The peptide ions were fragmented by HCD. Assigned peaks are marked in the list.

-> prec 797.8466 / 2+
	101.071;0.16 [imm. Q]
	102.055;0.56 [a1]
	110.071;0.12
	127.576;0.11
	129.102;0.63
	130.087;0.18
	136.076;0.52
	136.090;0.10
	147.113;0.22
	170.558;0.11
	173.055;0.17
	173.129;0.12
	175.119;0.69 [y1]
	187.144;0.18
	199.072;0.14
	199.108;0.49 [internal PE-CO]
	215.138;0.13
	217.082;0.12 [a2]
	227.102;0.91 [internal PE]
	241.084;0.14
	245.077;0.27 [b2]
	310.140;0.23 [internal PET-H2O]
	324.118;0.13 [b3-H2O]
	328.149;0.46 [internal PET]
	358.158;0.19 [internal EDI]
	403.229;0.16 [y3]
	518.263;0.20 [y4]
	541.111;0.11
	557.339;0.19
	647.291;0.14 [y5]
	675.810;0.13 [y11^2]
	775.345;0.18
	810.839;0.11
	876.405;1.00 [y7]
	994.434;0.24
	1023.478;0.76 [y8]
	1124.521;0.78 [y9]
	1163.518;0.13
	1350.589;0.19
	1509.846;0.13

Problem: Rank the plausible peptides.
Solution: EDPETFTQEDIDR (99%)

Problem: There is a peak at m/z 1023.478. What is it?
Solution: m/z 1023.478 is due to y8, that is, the last 8 residues (FTQEDIDR), charge 1+.

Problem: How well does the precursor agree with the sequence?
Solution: Theory gives m/z 797.8470; the error is then -0.5 ppm.

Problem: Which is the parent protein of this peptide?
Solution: Small ribosomal subunit protein uS9m (MRPS9, P82933), residues 94 to 106.